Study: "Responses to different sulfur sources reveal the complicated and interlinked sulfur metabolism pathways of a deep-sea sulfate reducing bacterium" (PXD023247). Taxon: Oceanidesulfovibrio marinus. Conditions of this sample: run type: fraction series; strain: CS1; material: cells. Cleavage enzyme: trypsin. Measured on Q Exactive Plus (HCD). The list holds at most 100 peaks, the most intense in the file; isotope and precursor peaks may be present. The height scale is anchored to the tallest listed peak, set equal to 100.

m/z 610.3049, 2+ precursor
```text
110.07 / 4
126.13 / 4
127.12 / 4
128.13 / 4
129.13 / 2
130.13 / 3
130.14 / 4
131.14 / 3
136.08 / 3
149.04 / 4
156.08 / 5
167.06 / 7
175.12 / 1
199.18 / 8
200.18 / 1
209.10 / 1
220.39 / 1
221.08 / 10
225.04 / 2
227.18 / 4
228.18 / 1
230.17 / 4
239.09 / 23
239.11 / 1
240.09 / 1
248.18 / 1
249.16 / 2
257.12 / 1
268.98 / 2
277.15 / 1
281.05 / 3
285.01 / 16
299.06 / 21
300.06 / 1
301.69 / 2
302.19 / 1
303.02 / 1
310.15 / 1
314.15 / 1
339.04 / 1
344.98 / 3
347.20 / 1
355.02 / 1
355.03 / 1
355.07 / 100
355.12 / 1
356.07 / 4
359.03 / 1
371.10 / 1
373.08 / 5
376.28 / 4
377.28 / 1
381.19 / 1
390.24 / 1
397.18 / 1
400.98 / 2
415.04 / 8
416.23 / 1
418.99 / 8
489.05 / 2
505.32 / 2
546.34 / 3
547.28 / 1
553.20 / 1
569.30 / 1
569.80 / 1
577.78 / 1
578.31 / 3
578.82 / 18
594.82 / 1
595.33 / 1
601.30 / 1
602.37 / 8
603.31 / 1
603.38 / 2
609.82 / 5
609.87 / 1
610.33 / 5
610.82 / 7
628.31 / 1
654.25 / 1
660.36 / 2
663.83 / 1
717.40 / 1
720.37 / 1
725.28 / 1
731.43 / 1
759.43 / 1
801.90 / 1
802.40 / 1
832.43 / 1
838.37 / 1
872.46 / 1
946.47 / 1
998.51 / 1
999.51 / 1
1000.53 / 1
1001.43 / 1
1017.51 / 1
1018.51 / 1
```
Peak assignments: 110.07 imm H, 126.13 reporter, 127.12 reporter, 128.13 reporter, 129.13 reporter, 130.13 reporter, 130.14 reporter, 131.14 reporter, 156.08 y1, 230.17 whole tag, 239.11 y2-H2O, 257.12 y2, 314.15 y3, 397.18 y4-CH4SO, 416.23 b2, 547.28 b3, 601.30 precursor-H2O(2+), 660.36 b4, 731.43 a5, 759.43 b5, 1000.53 b8-CH4SO
What it could be:
1) (tmt)-ADMIVM(ox)GTH	tentative, 50%